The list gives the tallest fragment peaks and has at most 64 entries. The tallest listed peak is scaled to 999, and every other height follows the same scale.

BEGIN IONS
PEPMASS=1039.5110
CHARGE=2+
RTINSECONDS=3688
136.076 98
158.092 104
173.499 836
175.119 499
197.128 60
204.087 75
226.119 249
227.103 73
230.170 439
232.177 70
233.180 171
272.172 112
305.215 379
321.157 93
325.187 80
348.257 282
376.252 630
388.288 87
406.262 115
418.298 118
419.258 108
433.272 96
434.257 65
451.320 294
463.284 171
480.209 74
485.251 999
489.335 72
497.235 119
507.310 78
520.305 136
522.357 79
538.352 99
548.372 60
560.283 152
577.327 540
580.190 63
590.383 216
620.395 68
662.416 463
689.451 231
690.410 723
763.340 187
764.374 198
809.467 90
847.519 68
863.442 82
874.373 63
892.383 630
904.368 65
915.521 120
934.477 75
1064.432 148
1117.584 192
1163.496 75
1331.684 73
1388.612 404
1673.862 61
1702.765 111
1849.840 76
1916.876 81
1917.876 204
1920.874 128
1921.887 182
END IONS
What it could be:
#1 (+304.21)-ASGGLPQVGDEYDFYR [99%]
Mods: a TMTpro tag on the N-terminus
Elemental formula: C87[13C]7H137N21[15N]2O30
Precursor mass error: -0.1 ppm
Explained intensity: 57%
Source protein: Exosome complex component 10 (Exosc10, D4A1X2)
Position in protein: 49-64
Protein's organism: Rattus norvegicus
Residues whose order the peaks leave open: P6-Q7, G9-D10, Y12-D13, F14-Y15
Fragment ions: 175.119 [y(1)]; 485.251 [y(3)]; 763.340 [y(5)]; 892.383 [y(6)]; 1064.432 [y(8)]; 1163.496 [y(9)]; 1388.612 [y(11)]; 1702.765 [y(15)]; 376.252 [b(1)]; 463.284 [b(2)]; 520.305 [b(3)]; 577.327 [b(4)]; 690.410 [b(5)]; 915.521 [b(7)]; 158.092 [y(1)-NH3]; 321.157 [y(2)-NH3]; 874.373 [y(6)-H2O]; 348.257 [a(1)]; 662.416 [a(5)]; 226.119 [int. PQ]; 325.187 [int. PQV]; 497.235 [int. PQVGD]; 136.076 [imm Y]; 305.215 [cleaved tag]
Apparently also in the isolation window: (+304.21)-TTLQVDTLNTELAAER, charge 2, m/z 1040.07; its peaks: 507.310 [b(2)]; 620.395 [b(3)]; 847.519 [b(5)]; 1117.584 [y(10)]; 1331.684 [y(12)]; 1673.862 [y(15)]

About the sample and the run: Sample species: Rattus norvegicus. The sample: material: whole brain. The peptides result from digestion with trypsin. The spectra come from Orbitrap Fusion, and fragmentation was by HCD.